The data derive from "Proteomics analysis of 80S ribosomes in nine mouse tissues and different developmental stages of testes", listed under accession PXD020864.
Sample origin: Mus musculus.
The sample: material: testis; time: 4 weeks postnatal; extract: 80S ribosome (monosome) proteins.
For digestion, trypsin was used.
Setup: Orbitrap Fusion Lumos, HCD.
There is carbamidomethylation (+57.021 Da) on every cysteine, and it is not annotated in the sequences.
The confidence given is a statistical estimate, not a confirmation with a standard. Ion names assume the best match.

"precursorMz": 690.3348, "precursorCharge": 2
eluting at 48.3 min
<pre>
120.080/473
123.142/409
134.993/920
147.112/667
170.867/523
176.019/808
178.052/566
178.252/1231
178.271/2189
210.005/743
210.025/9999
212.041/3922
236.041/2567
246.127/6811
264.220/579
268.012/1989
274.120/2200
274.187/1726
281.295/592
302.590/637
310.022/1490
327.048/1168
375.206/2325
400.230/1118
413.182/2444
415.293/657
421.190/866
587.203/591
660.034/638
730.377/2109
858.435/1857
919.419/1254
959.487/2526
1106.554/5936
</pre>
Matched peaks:
  274.187 y2
  730.377 y6
  858.435 y7
  959.487 y8
  1106.554 y9
  274.120 b2
  421.190 b3
  246.127 a2
  120.080 imm F
Likeliest peptide: CIFTQNVQDVR, 0.90
Modifications: only the fixed ones | Chemical formula: C58H94N18O19S | Calculated monoisotopic mass: 1378.6663 Da | Mass error: -8.2 ppm | Intensity explained: 38% | Bond coverage: 5 of 10 | Species: Mus musculus